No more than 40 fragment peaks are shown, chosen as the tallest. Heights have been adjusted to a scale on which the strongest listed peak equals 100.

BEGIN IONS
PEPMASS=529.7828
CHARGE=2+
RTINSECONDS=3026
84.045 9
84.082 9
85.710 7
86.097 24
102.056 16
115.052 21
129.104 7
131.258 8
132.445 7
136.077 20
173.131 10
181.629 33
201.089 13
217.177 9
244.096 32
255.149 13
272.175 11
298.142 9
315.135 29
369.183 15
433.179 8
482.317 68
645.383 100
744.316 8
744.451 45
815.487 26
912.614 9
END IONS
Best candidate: GGEAVYPLPR
Conf.: 99%
Other possibilities: n/a
PTMs: none
Precursor mass error: -4.3 ppm
Bond coverage: 6 of 9
Observed mass: 1057.551 Da
Peptide ends: one end was not made by the enzyme
Annotation: 84.045 [imm(E-H2O)], 86.097 [imm(L/I)], 102.056 [imm(E)], 115.052 [b2], 136.077 [imm(Y)], 201.089 [int EA], 244.096 [b3], 255.149 [y2-NH3], 272.175 [y2], 315.135 [b4], 482.317 [y4], 645.383 [y5], 744.451 [y6], 815.487 [y7]

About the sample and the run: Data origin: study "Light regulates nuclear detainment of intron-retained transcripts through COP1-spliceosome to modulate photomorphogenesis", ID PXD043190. Organism(s): Arabidopsis thaliana. The proteins underwent trypsin digestion. The measurements used Orbitrap Fusion as the mass spectrometer and HCD for fragmentation.